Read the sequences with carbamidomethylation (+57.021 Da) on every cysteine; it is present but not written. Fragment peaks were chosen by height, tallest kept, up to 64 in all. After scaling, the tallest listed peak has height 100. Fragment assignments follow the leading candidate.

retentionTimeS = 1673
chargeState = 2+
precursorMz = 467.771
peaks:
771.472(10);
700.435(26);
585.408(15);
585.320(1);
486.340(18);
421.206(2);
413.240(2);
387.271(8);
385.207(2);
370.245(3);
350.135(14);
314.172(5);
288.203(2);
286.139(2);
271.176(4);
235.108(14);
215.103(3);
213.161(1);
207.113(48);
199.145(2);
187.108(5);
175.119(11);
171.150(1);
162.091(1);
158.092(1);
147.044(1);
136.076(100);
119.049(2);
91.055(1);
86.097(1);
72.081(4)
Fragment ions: imm. Y 136.076; a2 207.113; y6 700.435; y4 486.340; y5 585.408; b2 235.108; b3 350.135; y1 175.119; y7 771.472; y3 387.271; DVV internal 314.172; DV-28 internal 187.108; y2-17 271.176; imm. V 72.081; DV internal 215.103; y3-17 370.245; y2 288.203; VV internal 199.145; DVVV internal 413.240; ADV internal 286.139; ADVV internal 385.207; VV-28 internal 171.150; VL internal 213.161; y1-17 158.092; imm. L/I 86.097
Sequence: YADVVVLR
Confidence: 99%
Molecular formula: C43H71N11O12
Calculated mass: 933.5284 Da
Cleavages seen: 7 of 7
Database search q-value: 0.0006
Organism: Homo sapiens
Measured neutral mass: 933.527 Da
Order not fixed by the main ion series: none

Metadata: Species sampled: Homo sapiens. The sample: strain: HEK293T; material: cell lysate; genotype: overexpression of Flag-tagged CAD; treatment: HSV-1 infection. Digest: trypsin. The peptide ions were fragmented by HCD; the mass spectrometer was Q Exactive.